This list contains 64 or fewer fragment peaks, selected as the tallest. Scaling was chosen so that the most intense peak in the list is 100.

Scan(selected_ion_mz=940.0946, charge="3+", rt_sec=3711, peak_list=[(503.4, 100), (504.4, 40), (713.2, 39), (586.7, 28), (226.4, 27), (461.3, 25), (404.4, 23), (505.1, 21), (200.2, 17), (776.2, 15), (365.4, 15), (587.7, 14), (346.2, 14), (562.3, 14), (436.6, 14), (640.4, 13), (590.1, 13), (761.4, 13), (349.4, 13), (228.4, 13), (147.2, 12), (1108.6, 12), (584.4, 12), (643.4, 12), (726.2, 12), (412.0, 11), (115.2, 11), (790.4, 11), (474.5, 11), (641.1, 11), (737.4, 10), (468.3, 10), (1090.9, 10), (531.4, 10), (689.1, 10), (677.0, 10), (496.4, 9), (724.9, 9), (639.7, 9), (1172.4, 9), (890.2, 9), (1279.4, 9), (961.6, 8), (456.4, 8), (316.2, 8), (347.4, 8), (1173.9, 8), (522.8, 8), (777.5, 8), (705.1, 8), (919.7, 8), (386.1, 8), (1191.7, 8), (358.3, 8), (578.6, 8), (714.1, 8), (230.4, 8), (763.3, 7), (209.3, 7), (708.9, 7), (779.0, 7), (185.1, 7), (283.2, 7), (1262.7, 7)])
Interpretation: VQHAPPEMGPQPSAEASWQFFM[+15.9949]SDK (0.99)
Mods: oxidation on M22
Formula: C125H180N32O39S2
Monoisotopic mass: 2817.2527 Da
Bonds covered: 13 of 24
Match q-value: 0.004
Annotated peaks: 147.2 (y1), 349.4 (y3), 496.4 (y4), 643.4 (y5), 790.4 (y6), 1191.7 (y9), 1262.7 (y10), 228.4 (b2), 365.4 (b3), 436.6 (b4), 474.5 (b9^2), 522.8 (b10^2), 779.0 (b15^2), 1279.4 (b23^2), 200.2 (a2), 919.7 (a9)

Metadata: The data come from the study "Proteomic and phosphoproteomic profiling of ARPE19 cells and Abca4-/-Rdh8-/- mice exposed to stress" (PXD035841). Species in the dataset: Homo sapiens and Mus musculus. For digestion, trypsin was used. The measurements used Orbitrap Fusion Lumos as the mass spectrometer and HCD for fragmentation. Fragment m/z values are accurate only to about 0.5.